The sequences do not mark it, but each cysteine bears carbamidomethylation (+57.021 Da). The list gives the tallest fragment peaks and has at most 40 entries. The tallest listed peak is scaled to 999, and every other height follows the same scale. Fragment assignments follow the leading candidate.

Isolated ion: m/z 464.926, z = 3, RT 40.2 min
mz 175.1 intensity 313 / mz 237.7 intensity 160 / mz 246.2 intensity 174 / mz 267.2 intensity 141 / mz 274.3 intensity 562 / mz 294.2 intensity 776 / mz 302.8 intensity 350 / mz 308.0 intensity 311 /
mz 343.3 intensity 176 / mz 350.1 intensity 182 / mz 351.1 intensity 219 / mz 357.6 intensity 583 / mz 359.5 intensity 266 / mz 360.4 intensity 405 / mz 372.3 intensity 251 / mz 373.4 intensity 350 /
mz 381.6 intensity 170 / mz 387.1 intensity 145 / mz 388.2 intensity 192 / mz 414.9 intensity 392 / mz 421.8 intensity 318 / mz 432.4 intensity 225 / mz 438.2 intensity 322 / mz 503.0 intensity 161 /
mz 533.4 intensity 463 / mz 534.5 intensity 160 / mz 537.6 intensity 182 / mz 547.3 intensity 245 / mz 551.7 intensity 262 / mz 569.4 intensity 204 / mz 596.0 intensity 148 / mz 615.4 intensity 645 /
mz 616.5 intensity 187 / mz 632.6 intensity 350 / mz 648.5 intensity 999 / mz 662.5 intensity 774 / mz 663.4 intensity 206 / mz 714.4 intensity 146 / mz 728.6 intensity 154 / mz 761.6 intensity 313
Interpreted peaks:
533.4  b5
632.6  b6
421.8  b8(2+)
761.6  y6
175.1  y1
372.3  b3-NH3 or y6-H2O(2+)
381.6  y6(2+)
503.0  y9(2+)
534.5  b5 13C
ID: KLFSGVPIM(+15.99)TQR
How sure: secure
Other contenders: none
Modified residues: oxidation on M9
Calculated mass: 1391.7595 Da
Explained intensity: 20%
Cleavages seen: 5 of 11
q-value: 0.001
From protein: COP9 signalosome complex subunit 4 (COPS4, A0A4X1TNJ1)
Location: 2-13
Taxon: Sus scrofa
Measured neutral mass: 1391.756 Da

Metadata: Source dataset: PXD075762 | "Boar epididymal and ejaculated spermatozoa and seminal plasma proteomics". The analysed material came from Sus scrofa domesticus. The study characterises the proteomes of boar epididymal spermatozoa, ejaculated spermatozoa and seminal plasma to identify seminal plasma proteins bound to ejaculated sperm. Pooled samples from several boars were separated by SDS-PAGE into 20 gel bands each, and each band was analysed by nanoLC-MS/MS, in technical triplicate for the sperm samples. Recorded for this sample: strain: Pietrain; material: epididymal spermatozoa; health: mature fertile; fraction: gel band 19; extract: SDS extraction, SDS-PAGE in-gel tryptic digest. Digestion: trypsin. Which instrument and fragmentation? LTQ Orbitrap Velos and CID. Low-resolution MS/MS; allow 0.5 m/z on fragment masses.